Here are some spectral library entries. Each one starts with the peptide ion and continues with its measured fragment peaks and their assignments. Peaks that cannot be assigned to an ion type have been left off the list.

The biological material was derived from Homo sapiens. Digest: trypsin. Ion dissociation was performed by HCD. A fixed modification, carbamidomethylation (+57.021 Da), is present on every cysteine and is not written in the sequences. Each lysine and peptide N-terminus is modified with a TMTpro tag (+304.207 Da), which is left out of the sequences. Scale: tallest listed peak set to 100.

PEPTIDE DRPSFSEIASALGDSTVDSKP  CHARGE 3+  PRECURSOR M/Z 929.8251
120.080 [22] "imm F"
305.213 [38] "whole tag"
420.240 [18] "b1+"
520.340 [25] "int(SK)"
548.371 [31] "y2+"
562.287 [59] "b7++"
618.830 [37] "b8++"
635.367 [26] "int(DSK)"
635.403 [51] "y3+"
654.348 [53] "b9++"
688.858 [32] "b10-H2O++"
697.863 [86] "b10++"
724.377 [64] "b11-H2O++"
733.382 [100] "b11++"
750.430 [65] "y4+"
789.924 [53] "b12++"
818.434 [35] "b13++"
849.498 [29] "y5+"
875.948 [82] "b14++"
919.463 [33] "b15++"
960.982 [32] "b16-H2O++"
969.987 [20] "b16++"
1019.521 [16] "b17++"
1037.582 [25] "y7+"
1077.036 [30] "b18++"
1123.567 [29] "b7+"
1209.625 [39] "y9+"
1236.654 [17] "b8+"
1279.697 [17] "a9+"
1307.689 [19] "b9+"
1437.762 [28] "a11+"
1465.760 [29] "b11+"
1750.889 [18] "b14+"
Conf.: 0.99

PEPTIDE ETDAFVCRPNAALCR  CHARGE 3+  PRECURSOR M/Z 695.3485
120.080 [50] "imm F"
158.092 [10] "y1-NH3+"
175.118 [52] "y1+"
212.102 [12] "int(PN)"
283.139 [16] "int(PNA)"
288.118 [8] "int(TDA)"
305.213 [12] "whole tag"
318.122 [21] "y2-NH3+"
434.256 [8] "b1+"
519.269 [8] "y4+"
650.330 [39] "b3+"
717.855 [100] "y12++"
721.367 [29] "b4+"
784.373 [8] "y7-NH3+"
801.400 [73] "y7+"
818.904 [19] "b12++"
825.892 [16] "y14++"
868.435 [23] "b5+"
875.446 [17] "b13++"
940.479 [10] "y8-NH3+"
1100.503 [35] "y9-NH3+"
1199.574 [17] "y10-NH3+"
1346.640 [12] "y11-NH3+"
Conf.: 0.99

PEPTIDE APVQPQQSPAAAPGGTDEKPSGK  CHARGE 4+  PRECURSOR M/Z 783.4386
141.102 [7] "int(PA-CO)"
169.097 [13] "int(PA)"
198.123 [5] "int(QP-CO)"
226.118 [28] "int(QP)"
240.134 [19] "int(PAA)"
305.213 [10] "whole tag"
311.171 [8] "int(PAAA)"
348.256 [7] "a1+"
354.177 [20] "int(QPQ)"
376.250 [56] "b1+"
441.208 [12] "int(PQQS)"
544.376 [9] "a3+"
560.984 [10] "y11+++"
572.371 [41] "b3+"
627.388 [6] "y6++"
672.435 [11] "a4+"
692.424 [32] "y4+"
700.429 [100] "b4+"
840.972 [74] "y11++"
876.491 [14] "y12++"
912.009 [6] "y13++"
925.541 [8] "b6+"
996.053 [28] "y15++"
1039.570 [6] "y16++"
1053.598 [5] "b7+"
1140.630 [8] "b8+"
1680.936 [8] "y11+"
Conf.: 0.99

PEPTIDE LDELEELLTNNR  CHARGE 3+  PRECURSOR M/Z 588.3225
158.092 [4] "y1-NH3+"
175.118 [12] "y1+"
197.128 [5] "int(LT-H2O)"
215.138 [11] "int(LT)"
241.081 [5] "int(EE-H2O)"
243.133 [8] "int(EL)"
259.092 [14] "int(EE)"
272.134 [8] "y2-NH3+"
289.161 [5] "y2+"
305.214 [6] "whole tag"
386.177 [5] "y3-NH3+"
403.203 [14] "y3+"
418.296 [13] "b1+"
487.224 [6] "y4-NH3+"
504.250 [70] "y4+"
533.323 [41] "b2+"
599.324 [4] "y5-H2O+"
600.306 [4] "y5-NH3+"
617.334 [58] "y5+"
634.370 [15] "a3+"
662.365 [100] "b3+"
730.417 [32] "y6+"
747.455 [7] "a4+"
775.449 [54] "b4+"
841.448 [6] "y7-H2O+"
859.459 [20] "y7+"
876.495 [4] "a5+"
904.491 [32] "b5+"
970.489 [5] "y8-H2O+"
988.500 [11] "y8+"
1033.533 [39] "b6+"
Conf.: 0.99